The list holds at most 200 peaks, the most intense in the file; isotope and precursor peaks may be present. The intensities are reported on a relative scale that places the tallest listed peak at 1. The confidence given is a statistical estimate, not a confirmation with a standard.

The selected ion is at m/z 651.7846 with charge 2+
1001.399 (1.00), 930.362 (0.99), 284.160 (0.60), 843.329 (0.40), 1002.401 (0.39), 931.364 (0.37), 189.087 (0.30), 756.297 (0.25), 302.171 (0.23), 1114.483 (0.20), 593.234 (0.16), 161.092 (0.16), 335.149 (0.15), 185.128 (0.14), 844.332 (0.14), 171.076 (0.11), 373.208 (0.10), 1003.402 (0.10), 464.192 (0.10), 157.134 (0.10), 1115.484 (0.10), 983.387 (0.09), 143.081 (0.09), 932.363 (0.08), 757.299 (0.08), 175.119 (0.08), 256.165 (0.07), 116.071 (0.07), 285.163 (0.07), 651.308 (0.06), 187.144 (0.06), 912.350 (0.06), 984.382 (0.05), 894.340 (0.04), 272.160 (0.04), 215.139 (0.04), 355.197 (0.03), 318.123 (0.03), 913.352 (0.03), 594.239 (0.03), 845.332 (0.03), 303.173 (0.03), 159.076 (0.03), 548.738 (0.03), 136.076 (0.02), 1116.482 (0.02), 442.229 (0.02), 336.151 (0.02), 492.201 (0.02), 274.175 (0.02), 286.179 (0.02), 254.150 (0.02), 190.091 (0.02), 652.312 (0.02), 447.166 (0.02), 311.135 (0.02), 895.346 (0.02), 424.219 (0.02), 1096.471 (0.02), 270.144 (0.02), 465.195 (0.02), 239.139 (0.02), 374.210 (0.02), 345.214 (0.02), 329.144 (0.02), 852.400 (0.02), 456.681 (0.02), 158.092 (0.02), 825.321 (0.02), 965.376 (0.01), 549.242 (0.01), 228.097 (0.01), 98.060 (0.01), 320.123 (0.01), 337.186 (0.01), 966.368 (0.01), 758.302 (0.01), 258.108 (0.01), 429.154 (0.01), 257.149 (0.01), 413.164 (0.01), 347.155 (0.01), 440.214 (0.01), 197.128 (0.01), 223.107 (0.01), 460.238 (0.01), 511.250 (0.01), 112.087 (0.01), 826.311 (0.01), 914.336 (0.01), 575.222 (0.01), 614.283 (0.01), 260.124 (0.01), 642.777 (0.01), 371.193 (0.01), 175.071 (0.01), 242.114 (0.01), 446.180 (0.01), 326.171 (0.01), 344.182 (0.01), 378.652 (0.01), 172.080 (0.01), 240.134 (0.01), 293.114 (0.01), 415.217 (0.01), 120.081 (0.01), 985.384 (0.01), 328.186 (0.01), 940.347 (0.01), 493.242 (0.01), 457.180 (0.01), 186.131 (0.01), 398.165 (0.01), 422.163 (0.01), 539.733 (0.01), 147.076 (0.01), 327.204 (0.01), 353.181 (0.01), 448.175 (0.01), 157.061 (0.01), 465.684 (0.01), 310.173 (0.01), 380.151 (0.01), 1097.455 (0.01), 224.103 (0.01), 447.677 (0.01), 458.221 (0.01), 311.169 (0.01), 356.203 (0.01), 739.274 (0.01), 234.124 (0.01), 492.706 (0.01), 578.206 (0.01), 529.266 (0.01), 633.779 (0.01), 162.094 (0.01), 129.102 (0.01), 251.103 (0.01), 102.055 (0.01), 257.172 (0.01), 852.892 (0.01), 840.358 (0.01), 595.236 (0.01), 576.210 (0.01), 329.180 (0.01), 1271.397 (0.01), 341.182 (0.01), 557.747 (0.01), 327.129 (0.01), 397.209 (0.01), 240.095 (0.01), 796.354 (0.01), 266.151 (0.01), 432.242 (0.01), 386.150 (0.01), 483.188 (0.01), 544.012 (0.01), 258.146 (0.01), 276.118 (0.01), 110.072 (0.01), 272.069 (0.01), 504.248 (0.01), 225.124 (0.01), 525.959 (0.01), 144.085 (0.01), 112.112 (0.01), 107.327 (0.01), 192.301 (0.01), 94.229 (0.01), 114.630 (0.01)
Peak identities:
mz,ion
102.055,imm E
112.087,imm R-NH3
136.076,imm Y
147.076,internal-SS-CO
157.061,internal-SS-H2O
157.134,internal-IA-CO
158.092,y1-NH3
159.076,internal-AS
161.092,a2
162.094,a2 isotope
171.076,b2-H2O
172.080,b2-H2O isotope
175.071,internal-SS
175.119,y1
185.128,internal-IA
186.131,internal-IA isotope
187.144,internal-TI-CO
189.087,b2
190.091,b2 isotope
197.128,internal-TI-H2O
215.139,internal-TI
223.107,internal-SY-CO
251.103,internal-SY
254.150,internal-IAS-H2O
272.160,internal-IAS
274.175,a3
284.160,b3-H2O
285.163,b3-H2O isotope
286.179,internal-TIA
293.114,internal-YE
302.171,b3
303.173,b3 isotope
318.123,y2-NH3
335.149,y2
336.151,y2 isotope
345.214,a4
355.197,b4-H2O
356.203,b4-H2O isotope
373.208,b4
374.210,b4 isotope
378.652,y5++
413.164,y6-H2O++
432.242,a5
442.229,b5-H2O
446.180,y3-H2O
447.166,y3-NH3
456.681,y7-H2O++
457.180,y7-H2O++ isotope
460.238,b5
464.192,y3
465.195,y3 isotope
465.684,y7++
492.201,y8-H2O++
492.706,y8-H2O++ isotope
529.266,b6-H2O
548.738,y9-H2O++
549.242,y9-H2O++ isotope
557.747,y9++
575.222,y4-H2O
576.210,y4-NH3
593.234,y4
594.239,y4 isotope
642.777,precursor-H2O++
739.274,y5-NH3
756.297,y5
757.299,y5 isotope
758.302,y5 2nd isotope
825.321,y6-H2O
843.329,y6
844.332,y6 isotope
845.332,y6 2nd isotope
912.350,y7-H2O
913.352,y7-H2O isotope
930.362,y7
931.364,y7 isotope
932.363,y7 2nd isotope
983.387,y8-H2O
1001.399,y8
1002.401,y8 isotope
1003.402,y8 2nd isotope
1096.471,y9-H2O
1097.455,y9-NH3
1114.483,y9
1115.484,y9 isotope
1116.482,y9 2nd isotope
Assignment: STIASSYEEC[+57.0215]R [99%]
Mods: carbamidomethylation on C10 | Calculated mass: 1301.5558 Da | Error: -0.9 ppm | Backbone bonds with an ion: 9 of 10 | Protein: Dipeptidyl peptidase 3 (DPP3, Q9NY33) | Position in protein: 500-510 | Species: Homo sapiens

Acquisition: Sampled organism(s): Homo sapiens. Conditions of this sample: run type: fraction series; strain: Hep3B; material: cells; health: hepatocellular carcinoma; method: Q Exactive, data-dependent LC-MS/MS; fraction: fraction 16. MS/MS fragmentation: HCD.